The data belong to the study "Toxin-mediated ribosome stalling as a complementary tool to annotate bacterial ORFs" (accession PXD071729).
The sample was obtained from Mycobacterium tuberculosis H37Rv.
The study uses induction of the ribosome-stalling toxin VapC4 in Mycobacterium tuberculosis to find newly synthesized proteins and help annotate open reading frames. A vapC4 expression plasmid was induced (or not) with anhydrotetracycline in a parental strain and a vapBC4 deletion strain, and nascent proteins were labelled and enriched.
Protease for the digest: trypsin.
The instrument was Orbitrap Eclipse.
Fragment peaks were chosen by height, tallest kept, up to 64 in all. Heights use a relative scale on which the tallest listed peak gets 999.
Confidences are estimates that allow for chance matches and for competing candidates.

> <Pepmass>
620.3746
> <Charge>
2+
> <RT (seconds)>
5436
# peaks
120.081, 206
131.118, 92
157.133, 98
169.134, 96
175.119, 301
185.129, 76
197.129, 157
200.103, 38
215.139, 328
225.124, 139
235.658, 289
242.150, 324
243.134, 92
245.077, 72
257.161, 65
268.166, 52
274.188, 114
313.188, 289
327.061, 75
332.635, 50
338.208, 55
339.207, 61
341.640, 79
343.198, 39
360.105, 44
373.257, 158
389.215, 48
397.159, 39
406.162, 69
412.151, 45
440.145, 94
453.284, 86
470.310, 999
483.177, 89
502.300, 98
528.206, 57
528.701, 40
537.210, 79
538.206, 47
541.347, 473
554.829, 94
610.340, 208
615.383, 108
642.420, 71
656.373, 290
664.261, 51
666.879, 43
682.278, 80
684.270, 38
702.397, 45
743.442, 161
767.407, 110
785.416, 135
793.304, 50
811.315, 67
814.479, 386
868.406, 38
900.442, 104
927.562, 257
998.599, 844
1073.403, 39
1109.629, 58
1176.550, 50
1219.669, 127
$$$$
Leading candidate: IQALAQIIVDR
Est. probability: 98%
Other candidates: none found
Formula: C55H98N16O16
Calculated mass: 1238.7347 Da
Backbone bonds with an ion: 8 of 10
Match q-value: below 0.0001
Protein match: Conserved protein (Rv1156, O06554)
Location: 86-96
Precursor neutral mass: 1238.735 Da
Stretches of unproven order: I1-Q2, V9-D10
Marked peaks: {"y1": 175.12, "b2-NH3": 225.12, "b2": 242.15, "b3": 313.19, "y3": 389.22, "y4": 502.30, "y10-H2O^2+": 554.83, "y5": 615.38, "y6": 743.44, "y7": 814.48, "y8": 927.56, "y9": 998.60, "y10-NH3": 1109.63}